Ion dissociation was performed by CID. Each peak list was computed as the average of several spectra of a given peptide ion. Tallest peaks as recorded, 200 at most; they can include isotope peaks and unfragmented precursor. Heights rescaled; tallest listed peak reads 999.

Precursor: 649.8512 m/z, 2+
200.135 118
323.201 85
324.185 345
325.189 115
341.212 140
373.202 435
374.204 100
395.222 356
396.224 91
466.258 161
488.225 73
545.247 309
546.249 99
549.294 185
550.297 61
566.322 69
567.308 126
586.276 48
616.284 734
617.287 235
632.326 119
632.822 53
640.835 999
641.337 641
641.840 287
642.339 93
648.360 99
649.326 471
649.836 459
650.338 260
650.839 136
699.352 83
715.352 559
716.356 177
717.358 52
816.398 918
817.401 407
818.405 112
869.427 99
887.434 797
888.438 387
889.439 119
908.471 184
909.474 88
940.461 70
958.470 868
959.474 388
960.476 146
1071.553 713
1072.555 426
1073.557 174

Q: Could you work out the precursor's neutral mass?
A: The m/z less the proton mass (1.00728), all multiplied by 2, is 1297.688 Da.

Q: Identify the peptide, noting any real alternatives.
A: QVIAATVAGDPEK
Certainty: 99%

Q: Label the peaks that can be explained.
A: 200.135 [a2], 323.201 [b3-18], 324.185 [b3-17], 325.189 [b3-17 13C], 341.212 [b3], 373.202 [y3], 374.204 [y3 13C], 395.222 [b4-17], 396.224 [b4-17 13C], 466.258 [b5-17], 488.225 [y4], 545.247 [y5], 546.249 [y5 13C], 566.322 [b6-18], 567.308 [b6-17], 616.284 [y6], 617.287 [y6 13C], 640.835 [p-18^2], 641.337 [p-18^2 13C], 641.840 [p-18^2 13C2], 642.339 [p-18^2 13C3], 649.836 [p^2], 650.338 [p^2 13C], 650.839 [p^2 13C2], 715.352 [y7], 716.356 [y7 13C], 717.358 [y7 13C2], 816.398 [y8], 817.401 [y8 13C], 818.405 [y8 13C2], 869.427 [y9-18], 887.434 [y9], 888.438 [y9 13C], 889.439 [y9 13C2], 908.471 [b10-18], 909.474 [b10-18 13C], 940.461 [y10-18], 958.470 [y10], 959.474 [y10 13C], 960.476 [y10 13C2], 1071.553 [y11], 1072.555 [y11 13C], 1073.557 [y11 13C2]

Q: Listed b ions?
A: b3.